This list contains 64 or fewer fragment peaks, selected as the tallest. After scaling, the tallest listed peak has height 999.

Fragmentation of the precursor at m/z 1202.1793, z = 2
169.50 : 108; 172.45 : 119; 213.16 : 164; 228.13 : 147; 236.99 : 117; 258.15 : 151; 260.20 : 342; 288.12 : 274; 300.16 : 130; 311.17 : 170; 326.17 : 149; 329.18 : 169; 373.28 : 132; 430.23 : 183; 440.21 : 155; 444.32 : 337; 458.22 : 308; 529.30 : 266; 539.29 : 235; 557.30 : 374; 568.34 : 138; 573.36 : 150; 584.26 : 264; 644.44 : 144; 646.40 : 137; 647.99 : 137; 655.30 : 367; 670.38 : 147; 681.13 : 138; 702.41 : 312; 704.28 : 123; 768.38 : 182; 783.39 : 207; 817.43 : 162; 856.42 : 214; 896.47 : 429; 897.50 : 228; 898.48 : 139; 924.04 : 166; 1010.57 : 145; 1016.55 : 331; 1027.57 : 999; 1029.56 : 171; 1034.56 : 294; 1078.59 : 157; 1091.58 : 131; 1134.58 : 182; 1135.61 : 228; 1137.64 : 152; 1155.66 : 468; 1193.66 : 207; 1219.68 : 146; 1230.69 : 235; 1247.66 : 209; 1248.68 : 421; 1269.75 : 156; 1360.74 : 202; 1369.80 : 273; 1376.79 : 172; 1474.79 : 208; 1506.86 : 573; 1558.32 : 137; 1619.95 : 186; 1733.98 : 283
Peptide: GISAEVINIHTIKPLDEEAILK
P(correct): 99%
Monoisotopic mass: 2402.3421 Da
Precursor error: +0.8 ppm
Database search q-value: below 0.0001
Source protein: Transketolase, central region (Fjoh_0049, A5FNX8)
Location: 220-241
Neutral mass: 2402.344 Da
Stretches of unproven order: G1-S3, P14-L15, L21-K22
Fragment annotation:
169.50 : 108 [unassigned]; 172.45 : 119 [unassigned]; 213.16 : 164 [int(VI)]; 228.13 : 147 [int(IN)]; 236.99 : 117 [unassigned]; 258.15 : 151 [b3]; 260.20 : 342 [y2]; 288.12 : 274 [int(SAE)]; 300.16 : 130 [int(AEV)]; 311.17 : 170 [b4-H2O]; 326.17 : 149 [int(PLD)]; 329.18 : 169 [b4]; 373.28 : 132 [y3]; 430.23 : 183 [a5]; 440.21 : 155 [b5-H2O]; 444.32 : 337 [y4]; 458.22 : 308 [b5]; 529.30 : 266 [a6]; 539.29 : 235 [b6-H2O]; 557.30 : 374 [b6]; 568.34 : 138 [unassigned]; 573.36 : 150 [y5]; 584.26 : 264 [int(PLDEE)]; 644.44 : 144 [unassigned]; 646.40 : 137 [unassigned]; 647.99 : 137 [unassigned]; 655.30 : 367 [int(PLDEEA)]; 670.38 : 147 [b7]; 681.13 : 138 [unassigned]; 702.41 : 312 [y6]; 704.28 : 123 [unassigned]; 768.38 : 182 [unassigned]; 783.39 : 207 [unassigned]; 817.43 : 162 [y7]; 856.42 : 214 [unassigned]; 896.47 : 429 [unassigned]; 897.50 : 228 [b9]; 898.48 : 139 [unassigned]; 924.04 : 166 [y16²⁺]; 1010.57 : 145 [unassigned]; 1016.55 : 331 [b10-H2O]; 1027.57 : 999 [y9]; 1029.56 : 171 [unassigned]; 1034.56 : 294 [b10]; 1078.59 : 157 [unassigned]; 1091.58 : 131 [unassigned]; 1134.58 : 182 [unassigned]; 1135.61 : 228 [b11]; 1137.64 : 152 [y10-H2O]; 1155.66 : 468 [y10]; 1193.66 : 207 [prec-NH3²⁺]; 1219.68 : 146 [unassigned]; 1230.69 : 235 [b12-H2O]; 1247.66 : 209 [unassigned]; 1248.68 : 421 [b12]; 1269.75 : 156 [unassigned]; 1360.74 : 202 [unassigned]; 1369.80 : 273 [y12]; 1376.79 : 172 [b13]; 1474.79 : 208 [unassigned]; 1506.86 : 573 [y13]; 1558.32 : 137 [unassigned]; 1619.95 : 186 [y14]; 1733.98 : 283 [y15]

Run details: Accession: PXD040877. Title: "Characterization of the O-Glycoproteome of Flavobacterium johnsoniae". Species sampled: Flavobacterium johnsoniae UW101. Digest: trypsin. The instrument was Orbitrap Fusion Lumos.